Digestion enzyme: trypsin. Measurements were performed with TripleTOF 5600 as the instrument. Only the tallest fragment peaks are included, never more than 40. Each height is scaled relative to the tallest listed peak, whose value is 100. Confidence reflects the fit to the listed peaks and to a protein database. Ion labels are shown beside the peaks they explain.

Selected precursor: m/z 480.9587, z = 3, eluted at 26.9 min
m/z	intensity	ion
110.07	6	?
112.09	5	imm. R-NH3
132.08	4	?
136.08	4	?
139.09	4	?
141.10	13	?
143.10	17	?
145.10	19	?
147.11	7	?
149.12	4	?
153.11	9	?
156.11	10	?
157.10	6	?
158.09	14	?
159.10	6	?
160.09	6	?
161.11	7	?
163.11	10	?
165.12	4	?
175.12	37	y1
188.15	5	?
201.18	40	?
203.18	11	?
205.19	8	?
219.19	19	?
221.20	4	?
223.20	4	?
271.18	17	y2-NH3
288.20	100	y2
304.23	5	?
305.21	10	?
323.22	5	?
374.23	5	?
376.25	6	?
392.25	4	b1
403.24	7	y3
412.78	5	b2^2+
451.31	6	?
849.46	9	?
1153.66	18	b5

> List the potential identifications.
[iTRAQ8plex]-SK[iTRAQ8plex]VDDLR
Confidence in the match: 98%
Other contenders: -

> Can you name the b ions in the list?
b1, b2 and b5.

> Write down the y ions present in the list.
y1, y2 and y3.

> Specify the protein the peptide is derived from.
26S proteasome regulatory subunit 4 (PSMC1, P62191), residues 97 to 103.